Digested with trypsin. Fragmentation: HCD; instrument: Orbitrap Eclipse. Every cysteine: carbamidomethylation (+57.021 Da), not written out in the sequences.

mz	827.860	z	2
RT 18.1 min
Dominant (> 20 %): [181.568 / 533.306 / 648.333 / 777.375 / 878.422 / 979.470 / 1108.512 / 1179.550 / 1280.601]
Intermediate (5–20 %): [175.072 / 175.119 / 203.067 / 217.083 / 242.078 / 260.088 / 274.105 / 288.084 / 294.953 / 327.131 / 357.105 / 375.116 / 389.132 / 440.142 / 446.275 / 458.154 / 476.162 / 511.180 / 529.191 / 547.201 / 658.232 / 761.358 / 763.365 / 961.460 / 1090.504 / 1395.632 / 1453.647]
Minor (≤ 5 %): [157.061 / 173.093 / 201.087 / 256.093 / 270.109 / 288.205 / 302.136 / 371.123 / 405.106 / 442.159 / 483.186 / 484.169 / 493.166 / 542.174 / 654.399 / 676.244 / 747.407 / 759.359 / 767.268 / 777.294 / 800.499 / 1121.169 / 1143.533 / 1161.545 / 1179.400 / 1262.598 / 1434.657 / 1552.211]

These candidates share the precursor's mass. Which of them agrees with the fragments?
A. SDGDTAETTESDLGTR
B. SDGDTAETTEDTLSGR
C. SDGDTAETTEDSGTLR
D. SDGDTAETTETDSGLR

Final answer: C, SDGDTAETTEDSGTLR.

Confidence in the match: secure, 99%
Peak identities: {"TA internal": 173.093, "a2": 175.072, "y1": 175.119, "AE internal": 201.087, "b2": 203.067, "DT internal": 217.083, "b3-H2O": 242.078, "GDT-H2O internal": 256.093, "b3": 260.088, "GDT internal": 274.105, "DGD internal": 288.084, "y2": 288.205, "TAE internal": 302.136, "b4-H2O": 357.105, "b4": 375.116, "DGDT internal": 389.132, "y4": 446.275, "b5-H2O": 458.154, "b5": 476.162, "b6-H2O": 529.191, "y5": 533.306, "b6": 547.201, "y6": 648.333, "b7-H2O": 658.232, "b7": 676.244, "y7-H2O": 759.359, "b8": 777.294, "y7": 777.375, "y8": 878.422, "y9-H2O": 961.460, "y9": 979.470, "y10-H2O": 1090.504, "y10": 1108.512, "y11-H2O": 1161.545, "y11": 1179.550, "y12-H2O": 1262.598, "y12": 1280.601, "y13": 1395.632}